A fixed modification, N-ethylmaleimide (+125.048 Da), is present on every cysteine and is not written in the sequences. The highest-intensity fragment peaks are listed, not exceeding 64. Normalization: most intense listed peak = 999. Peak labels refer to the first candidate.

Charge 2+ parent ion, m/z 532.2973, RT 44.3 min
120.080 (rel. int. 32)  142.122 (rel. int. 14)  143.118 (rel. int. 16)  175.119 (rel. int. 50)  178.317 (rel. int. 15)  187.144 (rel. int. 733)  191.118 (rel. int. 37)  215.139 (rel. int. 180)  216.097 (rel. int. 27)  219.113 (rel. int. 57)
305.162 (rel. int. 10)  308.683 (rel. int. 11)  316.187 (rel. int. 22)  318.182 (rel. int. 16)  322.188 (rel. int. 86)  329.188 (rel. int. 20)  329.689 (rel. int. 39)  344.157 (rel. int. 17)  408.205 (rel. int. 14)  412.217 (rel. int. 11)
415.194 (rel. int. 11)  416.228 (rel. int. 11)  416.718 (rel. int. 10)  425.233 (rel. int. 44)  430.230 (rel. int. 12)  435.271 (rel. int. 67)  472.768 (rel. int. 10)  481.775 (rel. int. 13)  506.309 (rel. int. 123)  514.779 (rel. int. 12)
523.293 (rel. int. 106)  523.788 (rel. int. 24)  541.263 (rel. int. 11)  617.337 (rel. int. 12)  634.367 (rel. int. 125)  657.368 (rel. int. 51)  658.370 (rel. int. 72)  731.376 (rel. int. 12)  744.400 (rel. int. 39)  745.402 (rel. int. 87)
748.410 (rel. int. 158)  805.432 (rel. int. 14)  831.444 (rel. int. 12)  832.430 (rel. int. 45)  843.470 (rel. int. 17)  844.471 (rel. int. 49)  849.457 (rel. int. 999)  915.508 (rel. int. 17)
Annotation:
y(1) 175.119
y(2) 322.188
y(3) 435.271
y(4) 506.309
y(5) 634.367
y(6) 748.410
y(7) 849.457
y(7)^2+ 425.233
y(8)^2+ 481.775
b(2) 215.139
b(3) 316.187
b(4) 430.230
y(2)-NH3 305.162
y(5)-NH3 617.337
y(7)-H2O 831.444
y(7)-NH3 832.430
y(7)-H2O^2+ 416.228
y(7)-NH3^2+ 416.718
y(8)-H2O^2+ 472.768
b(4)-H2O 412.217
b(5)-NH3 541.263
a(2) 187.144
prec-H2O^2+ 523.293
prec-NH3^2+ 523.788
int TN 216.097
int TNQ 344.157
int TNQA 415.194
imm(F) 120.080
Peptide matches:
1. TITNQAIFR 0.99
Chemical formula: C47H78N14O14
Calculated mass: 1062.5822 Da
Bonds covered: 8 of 8
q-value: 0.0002
Residues the ladder does not order: none
Further peaks fit a co-eluting peptide: FAVSPSANLR, 2+, precursor 531.29. Ions: b(2) 219.113, b(3) 318.182, y(6) 657.368, y(7) 744.400, y(8) 843.470

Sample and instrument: The study's record names Yarrowia lipolytica and Rhodotorula toruloides. Conditions of this sample: strain: IFO0880; material: cells; method: label-free data-dependent acquisition, Orbitrap Fusion Lumos. Protease for the digest: trypsin. Ions fragmented via HCD.